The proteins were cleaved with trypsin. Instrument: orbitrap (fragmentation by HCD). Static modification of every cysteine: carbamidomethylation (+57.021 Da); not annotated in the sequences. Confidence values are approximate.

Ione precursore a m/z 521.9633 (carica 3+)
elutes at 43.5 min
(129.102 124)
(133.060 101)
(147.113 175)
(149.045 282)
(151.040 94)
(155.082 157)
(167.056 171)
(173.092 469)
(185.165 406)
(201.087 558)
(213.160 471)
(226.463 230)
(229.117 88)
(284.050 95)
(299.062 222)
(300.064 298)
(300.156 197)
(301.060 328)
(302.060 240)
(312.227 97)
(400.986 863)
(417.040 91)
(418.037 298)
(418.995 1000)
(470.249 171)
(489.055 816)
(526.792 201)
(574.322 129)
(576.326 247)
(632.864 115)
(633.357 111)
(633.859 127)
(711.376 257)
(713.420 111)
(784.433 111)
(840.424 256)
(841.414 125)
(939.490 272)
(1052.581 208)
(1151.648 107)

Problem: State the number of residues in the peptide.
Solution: The peptide has 15 residues.

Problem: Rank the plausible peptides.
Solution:
1. AEVLVLVEHADGALK (prob. 0.99)

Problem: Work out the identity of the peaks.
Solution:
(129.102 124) [y1-H2O]
(133.060 101) [none]
(147.113 175) [y1]
(149.045 282) [none]
(151.040 94) [none]
(155.082 157) [none]
(167.056 171) [none]
(173.092 469) [a2]
(185.165 406) [none]
(201.087 558) [b2]
(213.160 471) [none]
(226.463 230) [none]
(229.117 88) [none]
(284.050 95) [none]
(299.062 222) [none]
(300.064 298) [none]
(300.156 197) [b3]
(301.060 328) [none]
(302.060 240) [none]
(312.227 97) [internal VLV]
(400.986 863) [none]
(417.040 91) [none]
(418.037 298) [none]
(418.995 1000) [none]
(470.249 171) [y9²⁺]
(489.055 816) [none]
(526.792 201) [y10²⁺]
(574.322 129) [y6]
(576.326 247) [y11²⁺]
(632.864 115) [y12²⁺]
(633.357 111) [none]
(633.859 127) [none]
(711.376 257) [y7]
(713.420 111) [none]
(784.433 111) [none]
(840.424 256) [y8]
(841.414 125) [none]
(939.490 272) [y9]
(1052.581 208) [y10]
(1151.648 107) [y11]

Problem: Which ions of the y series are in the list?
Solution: y1, y6, y7, y8, y9, y10, y11 and y12.

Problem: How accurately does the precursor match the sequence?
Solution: The theoretical value, m/z 521.9629, yields a relative error of +0.8 ppm.